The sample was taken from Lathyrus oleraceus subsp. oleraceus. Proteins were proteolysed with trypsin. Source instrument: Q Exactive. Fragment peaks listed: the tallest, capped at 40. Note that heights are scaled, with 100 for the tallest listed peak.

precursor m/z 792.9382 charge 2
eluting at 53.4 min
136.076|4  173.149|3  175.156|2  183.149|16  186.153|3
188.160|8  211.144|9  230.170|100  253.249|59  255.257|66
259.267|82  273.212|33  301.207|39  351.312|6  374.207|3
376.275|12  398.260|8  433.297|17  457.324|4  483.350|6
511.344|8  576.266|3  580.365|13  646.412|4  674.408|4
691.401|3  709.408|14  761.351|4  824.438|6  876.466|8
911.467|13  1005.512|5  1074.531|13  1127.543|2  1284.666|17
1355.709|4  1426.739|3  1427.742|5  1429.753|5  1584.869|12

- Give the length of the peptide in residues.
  It has 10 residues.

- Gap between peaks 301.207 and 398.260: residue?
  The gap equals 97.053 and corresponds to proline (P), which has a residue mass of 97.053.

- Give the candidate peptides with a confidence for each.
    [TMT6plex]-APIYSN[Deamidated]EFGK[TMT6plex], probability 99%

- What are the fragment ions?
  376.275	y1
433.297	y2
580.365	y3
709.408	y4
824.438	y5
911.467	y6
1074.531	y7
1284.666	y9
301.207	b1
398.260	b2
511.344	b3
674.408	b4
876.466	b6
1005.512	b7
691.401	y4-H2O
273.212	a1
483.350	a3
646.412	a4
1584.869	p
374.207	internal PIY
576.266	internal PIYSN[Deamidated]
136.076	imm Y
230.170	cleaved tag

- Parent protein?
  Cupin type-1 domain-containing protein (KIW84_055587, A0A9D4WZ10, Pisum sativum), residues 260 to 269.

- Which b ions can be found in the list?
  b1, b2, b3, b4, b6 and b7.

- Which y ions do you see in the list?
  y1, y2, y3, y4, y5, y6, y7 and y9.